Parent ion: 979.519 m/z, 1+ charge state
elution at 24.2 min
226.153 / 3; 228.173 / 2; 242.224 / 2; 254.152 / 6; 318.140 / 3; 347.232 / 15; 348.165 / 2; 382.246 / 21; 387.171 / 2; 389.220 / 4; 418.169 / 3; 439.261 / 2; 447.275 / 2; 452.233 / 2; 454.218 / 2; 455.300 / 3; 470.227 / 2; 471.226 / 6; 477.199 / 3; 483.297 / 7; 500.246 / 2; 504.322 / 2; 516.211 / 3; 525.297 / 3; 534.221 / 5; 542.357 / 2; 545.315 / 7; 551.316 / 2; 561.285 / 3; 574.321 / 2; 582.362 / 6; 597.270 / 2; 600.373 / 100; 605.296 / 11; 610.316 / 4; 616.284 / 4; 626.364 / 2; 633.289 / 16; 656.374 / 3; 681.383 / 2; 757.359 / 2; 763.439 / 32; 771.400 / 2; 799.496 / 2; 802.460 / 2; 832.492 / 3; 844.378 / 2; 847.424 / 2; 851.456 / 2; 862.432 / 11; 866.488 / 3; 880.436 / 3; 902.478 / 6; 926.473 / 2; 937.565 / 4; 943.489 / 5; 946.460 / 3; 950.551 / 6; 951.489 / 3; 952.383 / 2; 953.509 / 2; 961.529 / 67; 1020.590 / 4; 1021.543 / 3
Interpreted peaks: y3 +KTV at 347.232 | y6 +PGV at 600.373 | y7 +Y at 763.439 | b4 at 477.199 | b5 +G at 534.221 | b6 +V at 633.289 | b8 +KT at 862.432 | y6-H2O at 582.362 | b5-H2O at 516.211 | a6 at 605.296 | internal-VK at 228.173 | internal-PGV at 254.152 | internal-YPG at 318.140 | internal-PGVK at 382.246 | internal-PGVKT at 483.297
Sequence: SEYPGVKTV
Confidence in the match: firm
Modifications: none
Formula: C44H70N10O15
Bonds covered: 6 of 8
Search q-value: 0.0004
Species: Homo sapiens
Observed mass: 978.512 Da
Residues the ladder does not order: S1-E2, K7-T8

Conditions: Organism: Homo sapiens. Islets lysed by bead beating in IGEPAL buffer; HLA-I complexes immunoprecipitated with W6/32 beads, peptides acid-eluted, 5 kDa filtered, C18 cleaned; nanoElute Aurora C18 60 min gradient on timsTOF SCP, DDA-PASEF. Sample conditions: material: pancreatic islets; clinical group: non-diabetic donor; treatment: none (untreated); extract: HLA class I-bound peptides (W6/32 immunoprecipitation). No protease digestion was performed before the peptides were measured. Acquisition was done on timsTOF SCP.